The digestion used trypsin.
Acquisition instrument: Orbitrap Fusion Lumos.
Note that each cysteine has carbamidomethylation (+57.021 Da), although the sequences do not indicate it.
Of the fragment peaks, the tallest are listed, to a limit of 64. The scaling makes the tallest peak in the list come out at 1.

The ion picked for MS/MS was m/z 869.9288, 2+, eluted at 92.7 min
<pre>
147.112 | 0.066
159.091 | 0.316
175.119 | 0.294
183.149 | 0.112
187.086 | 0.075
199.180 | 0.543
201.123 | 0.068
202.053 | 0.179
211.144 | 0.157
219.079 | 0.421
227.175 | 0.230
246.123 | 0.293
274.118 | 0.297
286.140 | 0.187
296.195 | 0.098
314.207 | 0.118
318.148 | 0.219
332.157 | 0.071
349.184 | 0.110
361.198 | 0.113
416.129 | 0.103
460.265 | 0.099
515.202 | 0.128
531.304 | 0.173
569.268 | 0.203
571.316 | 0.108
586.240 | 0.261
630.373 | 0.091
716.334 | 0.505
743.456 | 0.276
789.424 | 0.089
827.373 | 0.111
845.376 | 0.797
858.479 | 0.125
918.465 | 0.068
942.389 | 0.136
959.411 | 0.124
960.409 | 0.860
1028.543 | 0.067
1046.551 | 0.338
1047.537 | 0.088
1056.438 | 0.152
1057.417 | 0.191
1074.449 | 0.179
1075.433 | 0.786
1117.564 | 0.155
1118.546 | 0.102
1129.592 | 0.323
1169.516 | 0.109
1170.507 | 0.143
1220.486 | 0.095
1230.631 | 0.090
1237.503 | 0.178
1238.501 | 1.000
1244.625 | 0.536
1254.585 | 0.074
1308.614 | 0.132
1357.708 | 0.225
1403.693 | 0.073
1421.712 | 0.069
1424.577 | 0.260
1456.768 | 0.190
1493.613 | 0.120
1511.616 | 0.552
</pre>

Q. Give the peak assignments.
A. 175.119 (y1+), 361.198 (y2+), 460.265 (y3+), 531.304 (y4+), 630.373 (y5+), 743.456 (y6+), 858.479 (y7+), 1308.614 (y11+), 1421.712 (y12+), 219.079 (b2+), 318.148 (b3+), 1028.543 (y9-H2O+), 1129.592 (y10-CH4SO+), 1244.625 (y11-CH4SO+), 1357.708 (y12-CH4SO+), 1403.693 (y12-H2O+), 1456.768 (y13-CH4SO+), 159.091 (imm. W)

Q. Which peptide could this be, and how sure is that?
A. AM[+15.9949]VLDM[+15.9949]STDLVAVWR - almost certain
Likely co-fragmented peptide: LISWYDNEFGYSSR (2+, m/z 868.90): 227.175 (b2+), 314.207 (b3+), 349.184 (y3+), 569.268 (y5+), 716.334 (y6+), 845.376 (y7+), 1074.449 (y9+), 1237.503 (y10+)